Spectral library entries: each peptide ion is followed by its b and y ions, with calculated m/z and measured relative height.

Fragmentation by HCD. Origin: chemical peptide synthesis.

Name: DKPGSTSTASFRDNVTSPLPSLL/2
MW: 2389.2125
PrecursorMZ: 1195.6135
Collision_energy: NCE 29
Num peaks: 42
244.129 4 b2
245.186 8 y2
332.218 3 y3
398.203 2 b4
429.271 100 y4
485.235 2 b5
542.355 3 y5
586.283 3 b6
639.408 29 y6
673.315 2 b7
726.440 11 y7
732.839 1 b14++
774.363 2 b8
782.374 2 b15++
827.487 3 y8
832.897 4 b16++
845.400 4 b9
876.413 12 b17++
924.940 8 b18++
932.432 2 b10
981.482 68 b19++
1030.008 6 b20++
1040.599 3 y10
1073.524 16 b21++
1074.053 61 y21++
1079.500 1 b11
1130.066 23 b22++
1138.100 22 y22++
1235.601 2 b12
1311.727 4 y12
1350.628 6 b13
1458.795 3 y13
1464.671 2 b14
1545.827 7 y14
1563.740 6 b15
1616.864 5 y15
1664.787 5 b16
1751.819 9 b17
1804.944 4 y17
1905.992 2 y18
1961.956 15 b19
1993.024 1 y19

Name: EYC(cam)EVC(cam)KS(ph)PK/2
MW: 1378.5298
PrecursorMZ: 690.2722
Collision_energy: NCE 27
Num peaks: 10
147.113 3 y1
244.166 19 y2
411.164 6 y3
544.219 13 y8++
582.186 6 b4
625.751 7 y9++
681.255 100 b5
699.290 7 y5
798.358 10 y6
1087.431 9 y8

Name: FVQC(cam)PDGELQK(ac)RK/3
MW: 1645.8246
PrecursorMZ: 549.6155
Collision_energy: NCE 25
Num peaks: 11
247.144 14 b2
375.203 6 b3
450.767 5 y7++
508.280 2 y8++
535.233 2 b4
556.807 38 y9++
636.822 48 y10++
700.851 100 y11++
750.385 11 y12++
900.526 2 y7
1112.606 5 y9

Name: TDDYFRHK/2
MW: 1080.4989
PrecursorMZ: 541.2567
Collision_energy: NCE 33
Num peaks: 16
147.113 39 y1
217.082 49 b2
284.172 22 y2
332.109 66 b3
375.706 27 y5++
433.219 35 y6++
440.273 17 y3
468.204 6 b7++
490.733 37 y7++
495.172 4 b4
587.341 84 y4
750.405 73 y5
798.342 32 b6
865.432 100 y6
935.401 15 b7
980.458 46 y7

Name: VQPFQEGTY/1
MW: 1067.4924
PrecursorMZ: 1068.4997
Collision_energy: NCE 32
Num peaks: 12
182.081 5 y1
228.134 45 b2
283.129 6 y2
325.187 5 b3
340.150 5 y3
469.193 6 y4
472.255 11 b4
597.251 25 y5
600.314 6 b5
729.357 6 b6
744.320 5 y6
841.373 100 y7

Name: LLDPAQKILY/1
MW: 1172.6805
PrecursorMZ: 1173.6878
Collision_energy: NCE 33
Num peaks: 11
227.175 4 b2
295.165 6 y2
342.202 11 b3
510.292 16 b5
536.344 27 y4
638.351 49 b6
664.403 9 y5
766.446 49 b7
832.493 49 y7
879.530 100 b8
992.614 35 b9

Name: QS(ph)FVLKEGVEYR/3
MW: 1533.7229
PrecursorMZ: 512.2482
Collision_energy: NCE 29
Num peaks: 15
175.119 13 y1
283.650 4 y4++
296.064 5 b2
338.182 54 y2
440.730 72 y7++
467.225 77 y3
497.272 89 y8++
542.201 6 b4
546.806 38 y9++
566.293 15 y4
620.340 13 y10++
623.315 86 y5
752.357 100 y6
880.452 25 y7
993.536 7 y8